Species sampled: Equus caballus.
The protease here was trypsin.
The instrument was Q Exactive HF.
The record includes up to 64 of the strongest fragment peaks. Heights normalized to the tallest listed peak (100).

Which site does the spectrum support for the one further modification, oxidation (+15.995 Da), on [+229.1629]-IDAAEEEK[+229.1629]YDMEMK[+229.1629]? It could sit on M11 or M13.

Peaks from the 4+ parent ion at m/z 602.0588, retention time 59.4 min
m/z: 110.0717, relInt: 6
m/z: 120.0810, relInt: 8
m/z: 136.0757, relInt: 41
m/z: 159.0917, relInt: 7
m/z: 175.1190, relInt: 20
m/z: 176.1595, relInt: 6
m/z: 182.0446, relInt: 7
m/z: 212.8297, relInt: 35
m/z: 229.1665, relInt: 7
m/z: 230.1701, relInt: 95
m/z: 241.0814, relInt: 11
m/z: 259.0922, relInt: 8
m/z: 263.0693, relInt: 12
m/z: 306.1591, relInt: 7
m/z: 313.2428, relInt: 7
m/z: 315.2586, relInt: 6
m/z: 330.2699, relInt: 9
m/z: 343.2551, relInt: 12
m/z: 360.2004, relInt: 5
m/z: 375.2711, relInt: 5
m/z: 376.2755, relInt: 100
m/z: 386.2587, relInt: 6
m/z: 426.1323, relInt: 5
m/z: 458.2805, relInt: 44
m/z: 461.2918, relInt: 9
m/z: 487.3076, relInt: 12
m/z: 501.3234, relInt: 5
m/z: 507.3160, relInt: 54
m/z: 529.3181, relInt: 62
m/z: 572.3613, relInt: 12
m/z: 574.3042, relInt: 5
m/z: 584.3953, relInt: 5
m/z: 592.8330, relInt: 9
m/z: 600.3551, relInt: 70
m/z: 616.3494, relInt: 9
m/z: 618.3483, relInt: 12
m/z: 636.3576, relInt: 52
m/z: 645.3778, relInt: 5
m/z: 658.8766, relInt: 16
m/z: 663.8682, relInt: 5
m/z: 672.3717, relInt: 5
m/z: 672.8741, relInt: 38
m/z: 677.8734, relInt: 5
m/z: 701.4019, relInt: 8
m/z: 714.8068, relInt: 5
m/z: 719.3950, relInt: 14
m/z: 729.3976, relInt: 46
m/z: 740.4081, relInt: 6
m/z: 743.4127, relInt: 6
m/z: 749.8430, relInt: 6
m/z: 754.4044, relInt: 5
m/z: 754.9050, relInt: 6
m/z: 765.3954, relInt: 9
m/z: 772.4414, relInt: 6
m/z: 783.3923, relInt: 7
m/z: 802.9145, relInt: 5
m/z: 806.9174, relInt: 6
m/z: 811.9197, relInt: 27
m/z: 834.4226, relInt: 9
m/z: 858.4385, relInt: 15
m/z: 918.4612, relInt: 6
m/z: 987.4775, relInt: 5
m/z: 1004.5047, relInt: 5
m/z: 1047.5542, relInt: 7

So it is M11: [+229.1629]-IDAAEEEK[+229.1629]YDM[+15.9949]EMK[+229.1629]. The fragment evidence, y2 at 507.3160 and y3 at 636.3576, agrees with M11 but not with M13.

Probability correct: 99%
Fragment ions:
mz,ion
136.0757,immonium Y
230.1701,intact tag
241.0814,EE-H2O internal
259.0922,EE internal
263.0693,DM[+15.9949] internal
315.2586,a1
343.2551,b1
376.2755,y1
426.1323,YDM[+15.9949] internal
458.2805,b2
487.3076,EK[+229.1629] internal
501.3234,a3
507.3160,y2
529.3181,b3
572.3613,a4
600.3551,b4
616.3494,EEK[+229.1629] internal
618.3483,y3-H2O
636.3576,y3
663.8682,b8-H2O++
672.8741,b8++
701.4019,a5
719.3950,y4-CH4SO
729.3976,b5
754.4044,b9++
754.9050,b9++ isotope
765.3954,EK[+229.1629]YD internal
783.3923,y4
802.9145,b10-H2O++
811.9197,b10++
834.4226,y5-CH4SO
858.4385,b6
987.4775,b7